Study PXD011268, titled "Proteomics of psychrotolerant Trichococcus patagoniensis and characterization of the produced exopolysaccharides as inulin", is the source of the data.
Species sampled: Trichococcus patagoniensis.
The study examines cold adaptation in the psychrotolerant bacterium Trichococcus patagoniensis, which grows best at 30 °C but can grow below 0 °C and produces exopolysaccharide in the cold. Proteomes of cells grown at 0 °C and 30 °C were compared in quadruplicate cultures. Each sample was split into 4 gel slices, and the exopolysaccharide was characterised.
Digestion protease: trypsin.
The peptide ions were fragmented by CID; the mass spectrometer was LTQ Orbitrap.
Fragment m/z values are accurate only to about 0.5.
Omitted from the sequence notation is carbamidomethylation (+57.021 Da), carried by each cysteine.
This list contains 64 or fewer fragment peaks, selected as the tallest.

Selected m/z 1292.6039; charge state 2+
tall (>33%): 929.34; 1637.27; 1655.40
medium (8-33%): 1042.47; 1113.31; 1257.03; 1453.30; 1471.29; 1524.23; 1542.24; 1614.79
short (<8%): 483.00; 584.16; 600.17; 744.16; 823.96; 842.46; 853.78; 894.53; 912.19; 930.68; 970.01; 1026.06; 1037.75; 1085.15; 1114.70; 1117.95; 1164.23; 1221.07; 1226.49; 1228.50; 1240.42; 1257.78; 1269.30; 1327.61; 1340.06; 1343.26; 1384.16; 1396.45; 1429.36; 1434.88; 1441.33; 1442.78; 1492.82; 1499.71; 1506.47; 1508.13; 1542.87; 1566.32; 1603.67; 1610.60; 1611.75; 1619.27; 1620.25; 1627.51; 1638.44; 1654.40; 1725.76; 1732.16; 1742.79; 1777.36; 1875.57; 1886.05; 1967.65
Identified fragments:
929.34  y9+
1655.40  b15+
1637.27  b15-H2O+
1113.31  y11+
1471.29  b13+
1542.24  b14+
1042.47  y10+
1614.79  y16+
1524.23  b14-H2O+
1257.03  b11+
1453.30  b13-H2O+
970.01  b8+
1499.71  y15+
1117.95  y21++
1085.15  b9+
1627.51  a15+
1967.65  y19-NH3+
1742.79  y17+
1327.61  y13+
Proposed sequence: YADYSEIQDGDTIAIPNDVTNGGR - good
Elemental formula: C109H166N30O43
Theoretical neutral mass: 2583.1725 Da
Bond coverage: 8 of 23
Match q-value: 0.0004
Measured neutral mass: 2583.193 Da